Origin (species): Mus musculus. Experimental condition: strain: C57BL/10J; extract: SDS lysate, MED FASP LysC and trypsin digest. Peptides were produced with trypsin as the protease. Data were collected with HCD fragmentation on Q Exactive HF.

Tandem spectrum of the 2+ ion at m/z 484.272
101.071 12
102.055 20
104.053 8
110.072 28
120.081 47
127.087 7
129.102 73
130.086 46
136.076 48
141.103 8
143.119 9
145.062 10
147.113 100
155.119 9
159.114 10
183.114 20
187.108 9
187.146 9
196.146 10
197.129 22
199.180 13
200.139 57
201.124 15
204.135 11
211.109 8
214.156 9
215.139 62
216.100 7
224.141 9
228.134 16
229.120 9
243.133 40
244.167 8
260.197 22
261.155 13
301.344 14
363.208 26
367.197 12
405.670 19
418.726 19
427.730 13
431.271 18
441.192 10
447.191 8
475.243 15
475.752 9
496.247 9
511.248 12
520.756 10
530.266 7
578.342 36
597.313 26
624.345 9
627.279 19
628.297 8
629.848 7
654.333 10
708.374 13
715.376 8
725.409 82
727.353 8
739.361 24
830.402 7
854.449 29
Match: LEFFQRK (almost certain)
Modified residues: none | Molecular formula: C46H70N12O11 | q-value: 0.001 | Measured neutral mass: 966.529 Da | Residues whose order the peaks leave open: Q5-R6
Interpreted peaks: y1+ (147.113), y3+ (431.271), y4+ (578.342), y5+ (725.409), y5++ (363.208), y6+ (854.449), y6++ (427.730), b2+ (243.133), y1-H2O+ (129.102), y1-NH3+ (130.086), y5-NH3+ (708.374), y6-H2O++ (418.726), a2+ (215.139), prec-NH3++ (475.752), immonium Q (101.071), immonium E (102.055), immonium F (120.081)